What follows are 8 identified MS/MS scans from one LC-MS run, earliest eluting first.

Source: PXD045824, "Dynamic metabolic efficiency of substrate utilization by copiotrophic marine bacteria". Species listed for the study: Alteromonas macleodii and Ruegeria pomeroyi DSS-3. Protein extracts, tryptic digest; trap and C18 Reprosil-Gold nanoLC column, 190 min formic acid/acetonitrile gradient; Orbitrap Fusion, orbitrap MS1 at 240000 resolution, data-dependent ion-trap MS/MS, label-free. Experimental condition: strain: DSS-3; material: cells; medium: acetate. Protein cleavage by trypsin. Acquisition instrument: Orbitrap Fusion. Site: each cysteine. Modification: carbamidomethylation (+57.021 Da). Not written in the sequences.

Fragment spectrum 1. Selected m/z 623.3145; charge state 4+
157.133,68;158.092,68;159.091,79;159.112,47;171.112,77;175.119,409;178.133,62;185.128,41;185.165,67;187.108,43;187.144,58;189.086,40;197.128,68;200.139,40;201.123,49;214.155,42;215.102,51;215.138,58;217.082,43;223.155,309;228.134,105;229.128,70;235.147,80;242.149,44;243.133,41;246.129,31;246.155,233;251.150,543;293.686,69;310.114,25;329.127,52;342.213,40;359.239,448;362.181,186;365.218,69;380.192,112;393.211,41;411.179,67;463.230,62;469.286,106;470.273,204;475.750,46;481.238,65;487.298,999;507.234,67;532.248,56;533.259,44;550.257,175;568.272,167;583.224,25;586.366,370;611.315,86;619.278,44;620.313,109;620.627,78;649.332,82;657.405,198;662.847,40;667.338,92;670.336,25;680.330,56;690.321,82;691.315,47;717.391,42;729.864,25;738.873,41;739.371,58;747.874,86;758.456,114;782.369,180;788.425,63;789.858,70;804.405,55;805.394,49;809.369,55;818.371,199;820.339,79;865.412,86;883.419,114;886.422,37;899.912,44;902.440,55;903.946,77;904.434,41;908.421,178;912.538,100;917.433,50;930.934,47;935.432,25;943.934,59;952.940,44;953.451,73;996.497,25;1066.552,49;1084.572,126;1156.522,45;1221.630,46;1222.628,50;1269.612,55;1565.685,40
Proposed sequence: HLETSVDTICLHGDGPTAVQIAR (0.99)
Ions assigned: y1 = 175.119 | y2 = 246.155 | y3 = 359.239 | y4 = 487.298 | y5 = 586.366 | y5 2+ = 293.686 | y6 = 657.405 | y7 = 758.456 | y11 = 1084.572 | y12 = 1221.630 | y12 2+ = 611.315 | y14 2+ = 747.874 | b2 = 251.150 | b3 = 380.192 | b4 = 481.238 | b5 = 568.272 | b6 = 667.338 | b7 = 782.369 | b8 = 883.419 | b9 = 996.497 | b10 = 1156.522 | b11 = 1269.612 | b14 2+ = 789.858 | b15 2+ = 818.371 | b18 2+ = 952.940 | y1-NH3 = 158.092 | y2-NH3 = 229.128 | y3-NH3 = 342.213 | y4-H2O = 469.286 | y4-NH3 = 470.273 | y11-H2O = 1066.552 | y14-H2O 2+ = 738.873 | y17-NH3 2+ = 903.946 | b3-H2O = 362.181 | b4-H2O = 463.230 | b5-H2O = 550.257 | b6-H2O = 649.332 | b15-H2O 2+ = 809.369 | b17-H2O 2+ = 908.421 | b18-H2O 2+ = 943.934 | a2 = 223.155 | IA-CO internal = 157.133 | SV-CO internal = 159.112 | AV internal = 171.112 | IA internal = 185.128 | SV internal = 187.108 | TI-CO internal = 187.144 | TS internal = 189.086 | TI-H2O internal = 197.128 | VQ-CO internal = 200.139 | QI-CO internal = 214.155 | VD internal = 215.102 | TI internal = 215.138 | DT internal = 217.082 | VQ internal = 228.134 | QI internal = 242.149 | LE internal = 243.133 | HGD internal = 310.114 | CLH internal = 411.179 | y14-H2O 2+ isotope = 739.371 | y12 isotope = 1222.628

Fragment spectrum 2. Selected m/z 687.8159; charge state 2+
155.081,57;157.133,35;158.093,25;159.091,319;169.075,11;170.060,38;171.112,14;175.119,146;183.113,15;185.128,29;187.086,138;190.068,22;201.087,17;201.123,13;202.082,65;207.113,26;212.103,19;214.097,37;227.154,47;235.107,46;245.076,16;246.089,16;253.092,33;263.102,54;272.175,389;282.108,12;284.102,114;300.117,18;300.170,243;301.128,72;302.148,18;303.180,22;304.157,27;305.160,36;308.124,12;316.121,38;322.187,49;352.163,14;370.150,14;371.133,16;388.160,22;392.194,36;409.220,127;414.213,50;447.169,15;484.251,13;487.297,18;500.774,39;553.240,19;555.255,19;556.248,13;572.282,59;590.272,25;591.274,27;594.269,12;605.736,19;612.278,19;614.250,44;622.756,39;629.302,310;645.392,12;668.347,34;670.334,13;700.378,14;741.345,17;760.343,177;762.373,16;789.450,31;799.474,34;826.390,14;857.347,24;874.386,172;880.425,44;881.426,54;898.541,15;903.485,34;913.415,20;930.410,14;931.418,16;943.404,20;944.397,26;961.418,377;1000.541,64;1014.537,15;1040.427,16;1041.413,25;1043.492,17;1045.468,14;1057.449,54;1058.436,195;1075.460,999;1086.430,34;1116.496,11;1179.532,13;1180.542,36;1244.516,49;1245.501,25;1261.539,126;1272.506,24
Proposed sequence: IWNSNMGYSFR (0.99)
Ions assigned: y1 = 175.119 | y2 = 322.187 | y3 = 409.220 | y4 = 572.282 | y5 = 629.302 | y6 = 760.343 | y7 = 874.386 | y8 = 961.418 | y9 = 1075.460 | y10 = 1261.539 | b2 = 300.170 | b3 = 414.213 | y1-NH3 = 158.093 | y2-NH3 = 305.160 | y3-NH3 = 392.194 | y4-NH3 = 555.255 | y5-NH3 = 612.278 | y8-H2O = 943.404 | y8-NH3 = 944.397 | y9-H2O = 1057.449 | y9-NH3 = 1058.436 | y10-NH3 = 1244.516 | y10-NH3 2+ = 622.756 | a2 = 272.175 | NS internal = 202.082 | SF-CO internal = 207.113 | SF internal = 235.107 | NM internal = 246.089 | WN internal = 301.128 | GYS internal = 308.124 | WNS-H2O internal = 370.150 | WNS internal = 388.160 | W immonium = 159.091

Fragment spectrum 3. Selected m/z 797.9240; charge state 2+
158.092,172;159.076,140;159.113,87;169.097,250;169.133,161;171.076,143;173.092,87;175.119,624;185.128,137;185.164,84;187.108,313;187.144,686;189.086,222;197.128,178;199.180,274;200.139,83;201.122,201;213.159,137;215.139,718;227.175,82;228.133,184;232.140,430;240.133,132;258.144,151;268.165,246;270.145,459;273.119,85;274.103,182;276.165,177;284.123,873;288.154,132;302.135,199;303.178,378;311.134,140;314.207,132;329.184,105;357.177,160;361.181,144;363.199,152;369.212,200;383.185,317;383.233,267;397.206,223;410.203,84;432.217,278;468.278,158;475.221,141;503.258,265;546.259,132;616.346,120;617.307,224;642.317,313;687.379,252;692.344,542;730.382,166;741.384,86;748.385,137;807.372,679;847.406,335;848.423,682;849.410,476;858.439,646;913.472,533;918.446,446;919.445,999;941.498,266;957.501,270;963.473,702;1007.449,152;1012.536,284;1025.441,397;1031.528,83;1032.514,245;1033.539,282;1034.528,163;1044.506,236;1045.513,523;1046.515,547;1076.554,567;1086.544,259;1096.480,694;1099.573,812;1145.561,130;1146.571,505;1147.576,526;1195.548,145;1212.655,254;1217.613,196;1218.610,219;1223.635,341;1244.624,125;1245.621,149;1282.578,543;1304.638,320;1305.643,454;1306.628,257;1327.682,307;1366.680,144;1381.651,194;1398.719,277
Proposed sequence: VPADISVDAEVGIGPR (0.99)
Ions assigned: y1 = 175.119 | y9 = 913.472 | y10 = 1012.536 | y11 = 1099.573 | y12 = 1212.655 | y13 = 1327.682 | y14 = 1398.719 | y15 2+ = 748.385 | b2 = 197.128 | b3 = 268.165 | y1-NH3 = 158.092 | a2 = 169.133
Further peaks fit a co-eluting peptide: VSDAFLDSGEIVSTR (2+, m/z 798.40): b2 = 187.108 | y2 = 276.165 | b3 = 302.135 | y3 = 363.199 | y9 = 963.473 | y10 = 1076.554

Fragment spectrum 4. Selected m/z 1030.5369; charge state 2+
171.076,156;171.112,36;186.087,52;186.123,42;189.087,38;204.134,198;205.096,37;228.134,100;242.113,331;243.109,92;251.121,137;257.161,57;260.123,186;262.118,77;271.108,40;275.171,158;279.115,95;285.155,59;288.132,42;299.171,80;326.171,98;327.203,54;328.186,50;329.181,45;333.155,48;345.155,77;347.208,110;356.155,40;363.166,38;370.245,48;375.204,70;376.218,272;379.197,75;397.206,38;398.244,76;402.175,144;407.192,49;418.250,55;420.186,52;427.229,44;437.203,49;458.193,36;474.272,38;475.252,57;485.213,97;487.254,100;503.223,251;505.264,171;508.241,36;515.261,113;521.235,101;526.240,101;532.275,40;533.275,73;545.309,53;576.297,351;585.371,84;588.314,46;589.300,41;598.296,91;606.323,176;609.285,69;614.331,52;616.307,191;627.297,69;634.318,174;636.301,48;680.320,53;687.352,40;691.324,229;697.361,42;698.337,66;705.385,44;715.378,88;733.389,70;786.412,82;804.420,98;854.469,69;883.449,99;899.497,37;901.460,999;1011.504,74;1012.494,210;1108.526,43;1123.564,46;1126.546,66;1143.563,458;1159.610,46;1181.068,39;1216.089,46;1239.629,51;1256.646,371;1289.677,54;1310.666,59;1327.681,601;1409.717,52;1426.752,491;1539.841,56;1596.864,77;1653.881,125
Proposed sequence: TSAFGGIVALNQPLDAETAGK (0.99)
Ions assigned: y2 = 204.134 | y3 = 275.171 | y4 = 376.218 | y5 = 505.264 | y6 = 576.297 | y7 = 691.324 | y9 = 901.460 | y10 2+ = 515.261 | y11 = 1143.563 | y13 = 1327.681 | y14 = 1426.752 | y15 = 1539.841 | y16 = 1596.864 | y17 = 1653.881 | b2 = 189.087 | b3 = 260.123 | b4 = 407.192 | b6 = 521.235 | b7 = 634.318 | b8 = 733.389 | b9 = 804.420 | b12 = 1159.610 | y2-H2O = 186.123 | y3-H2O = 257.161 | y5-H2O = 487.254 | y9-H2O = 883.449 | y10-H2O = 1011.504 | y10-NH3 = 1012.494 | y11-NH3 = 1126.546 | y13-NH3 = 1310.666 | y14-NH3 = 1409.717 | b2-H2O = 171.076 | b3-H2O = 242.113 | b6-H2O = 503.223 | b7-H2O = 616.307 | b8-H2O = 715.378 | b9-H2O = 786.412 | b10-H2O = 899.497 | b13-NH3 = 1239.629 | a4 = 379.197 | a7 = 606.323 | GI internal = 171.112 | FG internal = 205.096 | LN internal = 228.134 | NQ internal = 243.109 | FGG internal = 262.118 | ALN internal = 299.171 | PLD internal = 326.171 | GGIV internal = 327.203 | AFGG internal = 333.155 | SAFG internal = 363.166 | FGGI internal = 375.204 | PLDA internal = 397.206 | ALNQ internal = 427.229 | PLDAET internal = 627.297

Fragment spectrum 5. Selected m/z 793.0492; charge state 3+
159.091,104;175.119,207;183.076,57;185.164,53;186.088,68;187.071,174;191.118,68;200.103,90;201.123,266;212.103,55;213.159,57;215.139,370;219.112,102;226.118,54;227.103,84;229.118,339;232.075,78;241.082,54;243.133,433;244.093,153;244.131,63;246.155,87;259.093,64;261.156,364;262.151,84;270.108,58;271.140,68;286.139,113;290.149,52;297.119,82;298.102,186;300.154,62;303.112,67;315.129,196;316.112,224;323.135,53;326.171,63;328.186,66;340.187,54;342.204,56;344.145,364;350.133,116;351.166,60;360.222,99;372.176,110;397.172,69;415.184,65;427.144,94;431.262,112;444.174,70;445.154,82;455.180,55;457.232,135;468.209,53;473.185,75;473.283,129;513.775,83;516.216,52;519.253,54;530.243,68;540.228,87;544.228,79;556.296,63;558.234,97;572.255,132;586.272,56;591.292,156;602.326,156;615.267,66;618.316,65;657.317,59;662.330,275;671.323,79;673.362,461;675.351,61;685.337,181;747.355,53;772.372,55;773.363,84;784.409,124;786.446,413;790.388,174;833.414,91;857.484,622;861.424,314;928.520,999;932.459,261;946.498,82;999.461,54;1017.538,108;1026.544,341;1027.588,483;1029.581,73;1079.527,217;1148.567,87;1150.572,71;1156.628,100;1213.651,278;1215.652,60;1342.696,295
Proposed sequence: VEDLDLVEANEAFAAQACAVNK (0.99)
Ions assigned: y2 = 261.156 | y3 = 360.222 | y4 = 431.262 | y5 = 591.292 | y6 = 662.330 | y7 = 790.388 | y8 = 861.424 | y9 = 932.459 | y10 = 1079.527 | y11 = 1150.572 | b2 = 229.118 | b3 = 344.145 | b4 = 457.232 | b5 = 572.255 | b6 = 685.337 | b7 = 784.409 | y2-NH3 = 244.131 | y7-NH3 = 773.363 | a2 = 201.123 | AAQ internal = 271.140 | AFA internal = 290.149 | EAN-H2O internal = 297.119 | VEA internal = 300.154 | ACA internal = 303.112 | EAN internal = 315.129 | DLV internal = 328.186 | LDL internal = 342.204 | EANE internal = 444.174 | EDLD internal = 473.185

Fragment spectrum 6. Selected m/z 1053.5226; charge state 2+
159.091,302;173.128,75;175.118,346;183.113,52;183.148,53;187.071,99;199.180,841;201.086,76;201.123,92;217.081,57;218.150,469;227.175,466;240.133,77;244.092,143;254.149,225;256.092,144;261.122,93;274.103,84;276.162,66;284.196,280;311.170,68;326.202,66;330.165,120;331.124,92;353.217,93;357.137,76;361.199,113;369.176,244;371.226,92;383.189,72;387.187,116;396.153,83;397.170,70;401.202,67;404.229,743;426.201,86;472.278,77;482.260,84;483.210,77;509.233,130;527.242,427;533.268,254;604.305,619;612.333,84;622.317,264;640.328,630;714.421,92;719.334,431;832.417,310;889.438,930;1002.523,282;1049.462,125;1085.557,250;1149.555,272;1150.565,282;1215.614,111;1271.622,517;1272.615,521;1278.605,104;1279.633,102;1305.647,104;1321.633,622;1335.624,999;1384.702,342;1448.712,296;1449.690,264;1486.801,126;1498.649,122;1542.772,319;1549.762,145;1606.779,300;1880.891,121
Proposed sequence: ILGSEGTLGEM[Oxidation]LGLDAEWAK (0.99)
Ions assigned: y2 = 218.150 | y3 = 404.229 | y4 = 533.268 | y5 = 604.305 | y6 = 719.334 | y7 = 832.417 | y8 = 889.438 | y9 = 1002.523 | y10 = 1149.555 | y11 = 1278.605 | y12 = 1335.624 | y13 = 1448.712 | y14 = 1549.762 | y15 = 1606.779 | b2 = 227.175 | b3 = 284.196 | b4 = 371.226 | y2-NH3 = 201.123 | y10-CH4SO = 1085.557 | y12-CH4SO = 1271.622 | y13-CH4SO = 1384.702 | y15-CH4SO = 1542.772 | b4-H2O = 353.217 | b5-H2O = 482.260 | b7-H2O = 640.328 | a2 = 199.180 | EG internal = 187.071 | AE internal = 201.086 | SE internal = 217.081 | GSE-H2O internal = 256.092 | GSE internal = 274.103 | GSEG internal = 331.124 | LGSE internal = 387.187 | EGTL internal = 401.202 | W immonium = 159.091 | y10 isotope = 1150.565 | y12-CH4SO isotope = 1272.615

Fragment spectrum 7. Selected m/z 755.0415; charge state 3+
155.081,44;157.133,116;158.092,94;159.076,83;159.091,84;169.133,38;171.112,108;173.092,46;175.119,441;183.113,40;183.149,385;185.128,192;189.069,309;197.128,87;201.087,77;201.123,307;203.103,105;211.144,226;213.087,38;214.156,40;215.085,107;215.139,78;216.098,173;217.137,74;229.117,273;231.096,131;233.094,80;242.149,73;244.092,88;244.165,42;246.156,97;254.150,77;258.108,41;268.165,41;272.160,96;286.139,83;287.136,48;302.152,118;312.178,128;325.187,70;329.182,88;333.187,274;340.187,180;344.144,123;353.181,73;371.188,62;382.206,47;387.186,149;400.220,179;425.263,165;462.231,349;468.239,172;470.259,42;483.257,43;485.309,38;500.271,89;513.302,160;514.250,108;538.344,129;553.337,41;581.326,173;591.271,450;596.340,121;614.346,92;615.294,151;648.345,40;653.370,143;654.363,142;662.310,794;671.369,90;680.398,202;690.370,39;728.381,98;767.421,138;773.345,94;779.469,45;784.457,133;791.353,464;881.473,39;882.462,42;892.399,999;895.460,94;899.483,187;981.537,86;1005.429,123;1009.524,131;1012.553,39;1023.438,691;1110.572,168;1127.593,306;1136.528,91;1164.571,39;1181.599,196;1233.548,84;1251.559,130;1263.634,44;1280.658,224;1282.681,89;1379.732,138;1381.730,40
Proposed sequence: LASQLTGLDIDIMTEAEESAR (0.99)
Ions assigned: y1 = 175.119 | y2 = 246.156 | y3 = 333.187 | y4 = 462.231 | y5 = 591.271 | y6 = 662.310 | y7 = 791.353 | y8 = 892.399 | y9 = 1023.438 | y10 = 1136.528 | y11 = 1251.559 | b2 = 185.128 | b3 = 272.160 | b4 = 400.220 | b5 = 513.302 | b6 = 614.346 | b7 = 671.369 | b8 = 784.457 | b9 = 899.483 | b11 = 1127.593 | y1-NH3 = 158.092 | y5-H2O 2+ = 287.136 | y7-H2O = 773.345 | y9-H2O = 1005.429 | y11-H2O = 1233.548 | b3-H2O = 254.150 | b4-H2O = 382.206 | b6-H2O = 596.340 | b9-H2O = 881.473 | b9-NH3 = 882.462 | b11-NH3 = 1110.572 | a2 = 157.133 | a3 = 244.165 | a5 = 485.309 | AS internal = 159.076 | GL internal = 171.112 | EA-CO internal = 173.092 | LT-H2O internal = 197.128 | EA internal = 201.087 | LD-CO internal = 201.123 | TE-CO internal = 203.103 | TE-H2O internal = 213.087 | QL-CO internal = 214.156 | MT-H2O internal = 215.085 | LT internal = 215.139 | SQ internal = 216.098 | LD internal = 229.117 | TE internal = 231.096 | MT internal = 233.094 | QL internal = 242.149 | GLD internal = 286.139 | SQL internal = 329.182 | DID internal = 344.144 | TGLD internal = 387.186
Further peaks fit a co-eluting peptide: MGLPIEQLVVATNQNDILHR (3+, m/z 754.41): b2 = 189.069 | b3 = 302.152 | y2 = 312.178 | y3 = 425.263 | y4 = 538.344 | y5 = 653.370 | b9 = 981.537 | y10 = 1181.599 | y12 = 1379.732

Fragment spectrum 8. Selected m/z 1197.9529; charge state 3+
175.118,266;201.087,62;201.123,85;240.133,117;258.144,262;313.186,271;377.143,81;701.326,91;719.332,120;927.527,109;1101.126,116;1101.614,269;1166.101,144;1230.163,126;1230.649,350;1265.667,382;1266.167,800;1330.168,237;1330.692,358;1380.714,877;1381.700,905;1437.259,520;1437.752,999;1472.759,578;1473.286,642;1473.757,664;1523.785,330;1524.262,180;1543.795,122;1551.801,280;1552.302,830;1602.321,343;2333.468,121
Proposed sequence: LSGMTGTALTEAEEFAEIYGLGVVEVPTNRPIAR (0.90)
Ions assigned: y1 = 175.118 | y17 2+ = 927.527 | y20 2+ = 1101.126 | y22 2+ = 1230.163 | y23 2+ = 1265.667 | y24 2+ = 1330.168 | y25 2+ = 1380.714 | y26 2+ = 1437.259 | y27 2+ = 1472.759 | y29 2+ = 1551.801 | y30 2+ = 1602.321 | b2 = 201.123 | b3 = 258.144 | b8 = 719.332 | b3-H2O = 240.133 | b8-H2O = 701.326 | y23 2+ isotope = 1266.167 | y26 2+ isotope = 1437.752 | y29 2+ isotope = 1552.302